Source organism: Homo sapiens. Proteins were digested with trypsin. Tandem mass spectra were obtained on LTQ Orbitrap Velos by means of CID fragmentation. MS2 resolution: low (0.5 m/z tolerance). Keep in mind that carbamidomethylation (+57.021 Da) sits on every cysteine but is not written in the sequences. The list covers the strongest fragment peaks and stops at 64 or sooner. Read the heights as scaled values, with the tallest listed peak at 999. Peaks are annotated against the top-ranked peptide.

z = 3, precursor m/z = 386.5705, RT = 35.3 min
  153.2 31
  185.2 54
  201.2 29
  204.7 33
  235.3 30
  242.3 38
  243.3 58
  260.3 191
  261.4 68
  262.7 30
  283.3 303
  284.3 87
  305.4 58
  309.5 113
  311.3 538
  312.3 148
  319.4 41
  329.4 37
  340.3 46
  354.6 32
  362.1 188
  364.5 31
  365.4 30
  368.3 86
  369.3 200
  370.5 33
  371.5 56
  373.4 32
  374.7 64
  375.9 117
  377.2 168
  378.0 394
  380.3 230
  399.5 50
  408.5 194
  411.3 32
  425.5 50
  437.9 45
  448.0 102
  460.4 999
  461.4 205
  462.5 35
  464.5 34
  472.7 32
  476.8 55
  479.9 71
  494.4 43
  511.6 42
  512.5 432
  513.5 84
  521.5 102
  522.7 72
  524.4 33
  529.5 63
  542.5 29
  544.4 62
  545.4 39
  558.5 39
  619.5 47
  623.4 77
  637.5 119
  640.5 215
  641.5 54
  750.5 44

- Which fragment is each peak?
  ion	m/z
y3	309.5
y4	408.5
y5	521.5
b5	524.4
b6	637.5
b7	750.5

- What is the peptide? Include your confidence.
  LGHTDILVGVK(+6.02) (prob. 0.99)

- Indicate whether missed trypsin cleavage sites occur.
  No missed sites.

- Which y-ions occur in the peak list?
  y3, y4 and y5.

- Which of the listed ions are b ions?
  b5, b6 and b7.